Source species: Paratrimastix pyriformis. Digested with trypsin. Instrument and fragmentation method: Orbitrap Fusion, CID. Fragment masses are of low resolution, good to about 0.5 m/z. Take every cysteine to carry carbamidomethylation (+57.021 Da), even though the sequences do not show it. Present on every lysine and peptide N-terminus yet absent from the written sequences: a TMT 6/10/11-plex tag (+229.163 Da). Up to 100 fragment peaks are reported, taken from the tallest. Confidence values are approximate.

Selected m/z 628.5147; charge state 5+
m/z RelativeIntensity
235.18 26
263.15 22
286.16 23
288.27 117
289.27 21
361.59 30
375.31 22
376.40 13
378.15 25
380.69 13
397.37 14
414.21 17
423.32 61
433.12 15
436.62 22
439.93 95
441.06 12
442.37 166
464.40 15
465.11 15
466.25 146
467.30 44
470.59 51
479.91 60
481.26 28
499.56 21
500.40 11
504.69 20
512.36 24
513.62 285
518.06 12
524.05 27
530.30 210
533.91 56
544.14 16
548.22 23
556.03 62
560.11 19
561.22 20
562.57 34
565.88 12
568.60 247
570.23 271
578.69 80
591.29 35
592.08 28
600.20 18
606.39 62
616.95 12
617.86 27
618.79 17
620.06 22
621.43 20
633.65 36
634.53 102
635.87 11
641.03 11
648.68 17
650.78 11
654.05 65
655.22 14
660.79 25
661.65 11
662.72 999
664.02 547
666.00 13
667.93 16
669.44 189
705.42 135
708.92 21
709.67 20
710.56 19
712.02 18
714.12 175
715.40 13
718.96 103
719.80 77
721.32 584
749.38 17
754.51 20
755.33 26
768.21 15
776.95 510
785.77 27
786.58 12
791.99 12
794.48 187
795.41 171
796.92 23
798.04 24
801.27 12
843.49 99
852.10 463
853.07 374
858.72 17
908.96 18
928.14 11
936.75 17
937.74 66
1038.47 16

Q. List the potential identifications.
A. VHPWEFLQGIDFDGSDICHRPDLR
Est. probability: 99%

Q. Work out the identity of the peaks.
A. y2 at 288.27 | b5^2 at 439.93 | b2 at 466.25 | b2 13C at 467.30 | b6^2 at 513.62 | y13^3 at 530.30 | y14^3 at 568.60 | b7^2 at 570.23 | b9^2 at 662.72 | y18^3 at 705.42 | b10^2 at 718.96 | y12^2 at 721.32 | y13^2 at 794.48 | y14^2 at 852.10

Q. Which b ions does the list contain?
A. b2, b5, b6, b7, b9 and b10.

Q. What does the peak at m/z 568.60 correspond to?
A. It is y14^3 at m/z 568.60: the last 14 residues (DFDGSDICHRPDLR), charge 3+.

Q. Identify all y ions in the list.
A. y2, y12, y13, y14 and y18.

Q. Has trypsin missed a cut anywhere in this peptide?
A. It has none.